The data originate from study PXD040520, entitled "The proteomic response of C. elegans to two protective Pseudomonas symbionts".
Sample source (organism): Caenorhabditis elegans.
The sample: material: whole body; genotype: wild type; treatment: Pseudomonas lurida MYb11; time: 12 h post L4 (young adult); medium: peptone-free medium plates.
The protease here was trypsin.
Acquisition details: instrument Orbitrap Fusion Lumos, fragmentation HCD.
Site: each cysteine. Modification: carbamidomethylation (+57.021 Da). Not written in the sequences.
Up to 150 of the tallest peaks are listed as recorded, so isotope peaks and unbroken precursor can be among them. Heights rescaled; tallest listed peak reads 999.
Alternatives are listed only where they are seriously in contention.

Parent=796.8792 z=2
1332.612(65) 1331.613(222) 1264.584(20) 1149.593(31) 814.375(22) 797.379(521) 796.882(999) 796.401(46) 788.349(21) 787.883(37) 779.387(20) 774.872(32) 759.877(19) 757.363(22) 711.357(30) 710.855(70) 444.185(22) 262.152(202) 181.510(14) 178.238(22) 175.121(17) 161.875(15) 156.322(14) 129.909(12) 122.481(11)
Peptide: GDRDQLELTTSDSR
Confidence: probable, 90%
Competing matches: n/a
Formula: C62H105N21O28; Calculated monoisotopic mass: 1591.7438 Da; Precursor error: +0.0 ppm; Explained intensity: 91%; Backbone bonds with an ion: 6 of 13; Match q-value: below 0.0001; From protein: Basement membrane proteoglycan (unc-52, Q06561); Position in protein: 747-760; Protein's organism: Caenorhabditis elegans; Neutral mass: 1591.744 Da
Peaks accounted for:
175.121 → y1
262.152 → y2
444.185 → b4
710.855 → y12(2+)
711.357 → y12(2+) isotope
779.387 → y7
787.883 → precursor-H2O(2+)
796.882 → precursor(2+)
797.379 → precursor(2+) isotope
814.375 → b7
1149.593 → y10
1264.584 → y11
1331.613 → b12
1332.612 → b12 isotope